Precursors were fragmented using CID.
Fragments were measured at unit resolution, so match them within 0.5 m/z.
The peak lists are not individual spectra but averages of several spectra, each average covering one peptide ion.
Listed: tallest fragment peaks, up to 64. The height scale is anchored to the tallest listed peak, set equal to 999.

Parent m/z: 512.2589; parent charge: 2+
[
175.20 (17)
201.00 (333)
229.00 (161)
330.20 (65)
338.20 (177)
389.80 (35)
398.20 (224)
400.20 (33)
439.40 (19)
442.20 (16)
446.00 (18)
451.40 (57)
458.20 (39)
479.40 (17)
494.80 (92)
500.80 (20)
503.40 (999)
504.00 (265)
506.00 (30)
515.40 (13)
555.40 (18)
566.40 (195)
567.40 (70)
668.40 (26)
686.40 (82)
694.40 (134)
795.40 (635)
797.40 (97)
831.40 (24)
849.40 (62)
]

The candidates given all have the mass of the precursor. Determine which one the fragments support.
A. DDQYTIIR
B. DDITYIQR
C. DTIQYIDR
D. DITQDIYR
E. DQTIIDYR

(D)
Series b and y, matched ions: 2 for A, 2 for B, 6 for C, 12 for D and 6 for E.

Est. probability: 0.99
Ion assignments:
* 175.20 = y1
* 201.00 = a2
* 229.00 = b2
* 330.20 = b3
* 338.20 = y2
* 398.20 = y6 2+
* 451.40 = y3
* 458.20 = b4
* 503.40 = precursor-H2O 2+
* 566.40 = y4
* 567.40 = y4 13C
* 668.40 = b6-H2O
* 686.40 = b6
* 694.40 = y5
* 795.40 = y6
* 831.40 = b7-H2O
* 849.40 = b7